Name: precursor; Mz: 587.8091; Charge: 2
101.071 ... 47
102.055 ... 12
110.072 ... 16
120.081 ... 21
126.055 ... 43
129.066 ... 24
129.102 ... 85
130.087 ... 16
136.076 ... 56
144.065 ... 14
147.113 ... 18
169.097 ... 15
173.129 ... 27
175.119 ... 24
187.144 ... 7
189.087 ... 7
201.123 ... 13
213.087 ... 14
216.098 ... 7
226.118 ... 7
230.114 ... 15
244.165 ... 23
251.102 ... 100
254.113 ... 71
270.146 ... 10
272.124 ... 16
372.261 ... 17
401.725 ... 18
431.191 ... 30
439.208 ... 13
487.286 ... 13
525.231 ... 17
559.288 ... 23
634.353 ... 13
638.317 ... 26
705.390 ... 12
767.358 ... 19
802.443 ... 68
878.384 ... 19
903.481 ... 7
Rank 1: [Acetyl]-TQTPAFDKPK, 99%
Modifications: acetylation on the N-terminus | Elemental formula: C53H83N13O17 | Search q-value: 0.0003 | Source protein: Adenosine deaminase (ADA, A0A0B8RW47) | Observed mass: 1173.604 Da | Stretches of unproven order: none
Peak annotations: 101.071 is immonium Q, 120.081 is immonium F, 129.102 is y1-H2O, 130.087 is y1-NH3, 144.065 is b1, 147.113 is y1, 244.165 is y2, 254.113 is b2-H2O, 270.146 is internal TPA, 272.124 is b2, 372.261 is y3, 401.725 is y7++, 431.191 is internal PAFD, 487.286 is y4, 559.288 is internal PAFDK, 634.353 is y5, 705.390 is y6, 802.443 is y7

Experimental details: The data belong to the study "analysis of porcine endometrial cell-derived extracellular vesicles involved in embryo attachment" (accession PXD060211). The biological source of the sample is Sus scrofa domesticus. Sample conditions: strain: primary endometrial cells; material: extracellular vesicles from cell culture medium; medium: DMEM without fetal bovine serum. Protein digestion was performed with trypsin. The measurements were made on Q Exactive.